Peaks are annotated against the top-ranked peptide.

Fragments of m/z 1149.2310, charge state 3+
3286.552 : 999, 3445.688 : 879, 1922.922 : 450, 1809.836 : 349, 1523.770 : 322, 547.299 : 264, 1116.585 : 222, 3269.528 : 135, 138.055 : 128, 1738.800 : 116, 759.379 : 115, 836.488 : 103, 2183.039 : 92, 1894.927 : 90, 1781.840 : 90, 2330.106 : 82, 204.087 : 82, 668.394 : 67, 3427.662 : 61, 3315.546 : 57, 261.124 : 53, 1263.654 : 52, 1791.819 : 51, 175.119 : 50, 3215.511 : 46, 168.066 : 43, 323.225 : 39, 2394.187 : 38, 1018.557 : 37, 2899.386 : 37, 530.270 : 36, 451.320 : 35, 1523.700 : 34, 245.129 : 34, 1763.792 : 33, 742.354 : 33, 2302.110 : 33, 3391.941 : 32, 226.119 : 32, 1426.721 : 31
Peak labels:
mz,ion
175.119,y1+ +R
547.299,y4+ +QPF
759.379,y6+ +PD
1116.585,y9+ +PFI
1263.654,y10+ +F
1426.721,y11+ +Y
1523.770,y12+ +P
2394.187,y20+
1523.700,b11+
1738.800,b13+ +QS
1809.836,b14+ +A
1922.922,b15+ +I
2183.039,b17+ +PY
2330.106,b18+ +F
2899.386,b23+
530.270,y4-NH3+
742.354,y6-NH3+
1791.819,b14-H2O+
1781.840,a14+
1894.927,a15+
2302.110,a18+
3445.688,precursor+
226.119,QP internal
245.129,FP internal
261.124,PY internal
Possible peptides:
1. (+304.21)-NSC(+57.02)ISGERGEEQSAIPYFPFIPDQPFR | very likely
Mods: a TMTpro tag on the N-terminus and carbamidomethylation on C3
Elemental formula: C148[13C]7H230N38[15N]2O47S
Calculated monoisotopic mass: 3444.6733 Da
Bonds covered: 11 of 26
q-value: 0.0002
Protein match: Galectin (Lgalsl, B4F7A3)
Residues: 271-297

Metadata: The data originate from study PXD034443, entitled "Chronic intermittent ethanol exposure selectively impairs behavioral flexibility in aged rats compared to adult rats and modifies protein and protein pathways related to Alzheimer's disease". The sample was obtained from Rattus norvegicus. Conditions of this sample: material: hippocampus; time: aged (70 weeks old at start); tmt mix: ethanol gavage and water gavage rats; fraction: 4. Protease: trypsin. Instrument used: Q Exactive HF.